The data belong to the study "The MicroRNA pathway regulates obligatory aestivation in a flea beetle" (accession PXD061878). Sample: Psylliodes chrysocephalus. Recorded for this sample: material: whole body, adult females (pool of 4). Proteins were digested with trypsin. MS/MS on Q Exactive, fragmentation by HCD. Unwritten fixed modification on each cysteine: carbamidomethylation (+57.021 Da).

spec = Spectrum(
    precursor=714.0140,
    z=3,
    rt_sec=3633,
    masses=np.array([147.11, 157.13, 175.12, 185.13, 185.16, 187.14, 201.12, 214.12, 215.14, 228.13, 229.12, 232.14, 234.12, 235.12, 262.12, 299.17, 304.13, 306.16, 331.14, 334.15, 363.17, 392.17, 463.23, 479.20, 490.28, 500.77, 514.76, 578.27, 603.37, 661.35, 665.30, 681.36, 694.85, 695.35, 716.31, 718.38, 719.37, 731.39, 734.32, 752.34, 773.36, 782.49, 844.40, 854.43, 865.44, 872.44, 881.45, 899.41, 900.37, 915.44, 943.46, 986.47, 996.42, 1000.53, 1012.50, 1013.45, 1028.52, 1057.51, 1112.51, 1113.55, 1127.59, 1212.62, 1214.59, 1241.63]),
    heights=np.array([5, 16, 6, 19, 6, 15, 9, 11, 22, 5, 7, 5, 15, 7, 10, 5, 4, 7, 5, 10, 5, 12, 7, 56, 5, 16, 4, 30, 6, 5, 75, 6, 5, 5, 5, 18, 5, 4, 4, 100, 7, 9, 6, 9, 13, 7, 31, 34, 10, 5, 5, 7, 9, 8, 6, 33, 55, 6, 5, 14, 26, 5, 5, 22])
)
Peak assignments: y7 752.34 | y6 665.30 | y4 479.20 | b9 1028.52 | y8 899.41 | y9 1013.45 | b8 881.45 | y5 578.27 | b10 1127.59 | b11 1241.63 | b2 185.13 | a2 157.13 | internal NF-CO 234.12 | y3 392.17 | internal VN 214.12 | internal NF 262.12 | y9-NH3 996.42 | internal LD-CO 201.12 | a9 1000.53 | internal PH 235.12 | internal PHLD 463.23 | internal PHLDYF 773.36 | internal LD 229.12 | y1 175.12 | b5 490.28 | b12 2+ isotope 695.35 | b12 2+ 694.85 | y2 232.14 | y10 1112.51 | y7-H2O 734.32 | b9 2+ 514.76
Best match: ALAPHLDYFVNFSSVSCGR (99%)
Chemical formula: C96H142N26O28S; Calculated mass: 2139.0208 Da; Error: -0.3 ppm; Matched intensity: 71%; Source protein: Fatty acid synthase (PSYICH_LOCUS15116, A0A9P0DBQ1); Location: 1898-1916